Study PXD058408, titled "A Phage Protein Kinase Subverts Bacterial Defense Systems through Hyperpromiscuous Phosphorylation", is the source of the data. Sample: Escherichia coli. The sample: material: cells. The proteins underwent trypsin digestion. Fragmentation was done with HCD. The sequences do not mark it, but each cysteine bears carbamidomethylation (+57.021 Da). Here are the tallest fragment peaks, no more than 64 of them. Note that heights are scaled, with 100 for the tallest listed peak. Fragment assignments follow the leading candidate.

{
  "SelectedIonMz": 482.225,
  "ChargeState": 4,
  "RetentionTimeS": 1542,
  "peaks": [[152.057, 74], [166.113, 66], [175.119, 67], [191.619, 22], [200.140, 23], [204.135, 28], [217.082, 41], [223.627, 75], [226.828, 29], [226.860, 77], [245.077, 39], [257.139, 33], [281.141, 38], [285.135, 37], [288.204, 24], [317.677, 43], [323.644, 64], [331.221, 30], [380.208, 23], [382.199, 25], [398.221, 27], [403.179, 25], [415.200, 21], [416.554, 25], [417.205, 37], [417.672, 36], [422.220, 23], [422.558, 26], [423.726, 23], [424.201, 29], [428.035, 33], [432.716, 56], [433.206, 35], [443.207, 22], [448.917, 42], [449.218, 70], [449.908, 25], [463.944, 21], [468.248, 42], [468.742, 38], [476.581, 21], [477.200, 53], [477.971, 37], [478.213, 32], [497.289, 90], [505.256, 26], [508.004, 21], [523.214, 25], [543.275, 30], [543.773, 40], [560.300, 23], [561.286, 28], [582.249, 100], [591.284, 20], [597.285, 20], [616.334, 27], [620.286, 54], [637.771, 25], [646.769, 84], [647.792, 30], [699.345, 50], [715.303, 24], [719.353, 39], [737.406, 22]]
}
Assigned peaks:
175.12  y1 +R
331.22  y2 +R
166.11  y2^2
223.63  y3^2 +D
281.14  y4^2 +D
403.18  y6^2 +ED
582.25  y9^2 +TQE
646.77  y10^2 +E
715.30  y11^2 +H
477.20  y11^3
285.14  b2 +HF
398.22  b3 +L
497.29  b4 +V
317.68  b5^2 +H
382.20  b6^2 +E
432.72  b7^2 +T
523.21  y8-17^2
637.77  y10-18^2
380.21  b3-18
616.33  b5-18
257.14  a2
477.97  precursor-17^4
217.08  ED-28 internal
245.08  ED internal
Best match: HFLVHETQEEDDDRR
ID confidence: almost certain
PTMs: none
Molecular formula: C80H120N26O30
Intensity explained: 45%
Cleavages seen: 11 of 14
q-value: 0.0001
Source protein: 2,7-anhydro-N-acetylneuraminate hydratase (nanY, P39353)
Taxon: Escherichia coli
Observed mass: 1924.871 Da
Residues whose order the peaks leave open: H1-F2, Q8-E9, E10-D11